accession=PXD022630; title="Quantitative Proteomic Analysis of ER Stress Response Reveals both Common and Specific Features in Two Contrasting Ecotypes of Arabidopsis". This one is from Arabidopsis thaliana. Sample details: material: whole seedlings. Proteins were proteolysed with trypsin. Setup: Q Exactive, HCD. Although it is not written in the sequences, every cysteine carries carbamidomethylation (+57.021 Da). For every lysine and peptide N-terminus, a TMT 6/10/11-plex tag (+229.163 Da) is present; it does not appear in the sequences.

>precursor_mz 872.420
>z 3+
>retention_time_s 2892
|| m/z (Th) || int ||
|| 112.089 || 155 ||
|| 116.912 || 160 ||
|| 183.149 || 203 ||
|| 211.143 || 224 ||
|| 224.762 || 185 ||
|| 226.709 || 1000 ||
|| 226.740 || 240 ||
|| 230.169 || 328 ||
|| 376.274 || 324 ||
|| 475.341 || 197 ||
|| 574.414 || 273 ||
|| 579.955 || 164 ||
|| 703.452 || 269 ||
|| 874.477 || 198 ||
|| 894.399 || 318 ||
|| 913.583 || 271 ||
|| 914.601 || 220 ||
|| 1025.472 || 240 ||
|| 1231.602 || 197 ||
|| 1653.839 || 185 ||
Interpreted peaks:
m/z 230.169: tag ion
m/z 376.274: y1
m/z 894.399: b5
m/z 574.414: y3
m/z 913.583: y6
m/z 703.452: y4
m/z 1025.472: b6
m/z 914.601: y6 isotope
m/z 475.341: y2
Candidate: WFDESMLDCCEPLEVVK
Confidence: probable
Next best: none
Matched intensity: 46%; Measured neutral mass: 2614.238 Da; Order not shown by the fragments: W1-S5, L7-E11, P12-L13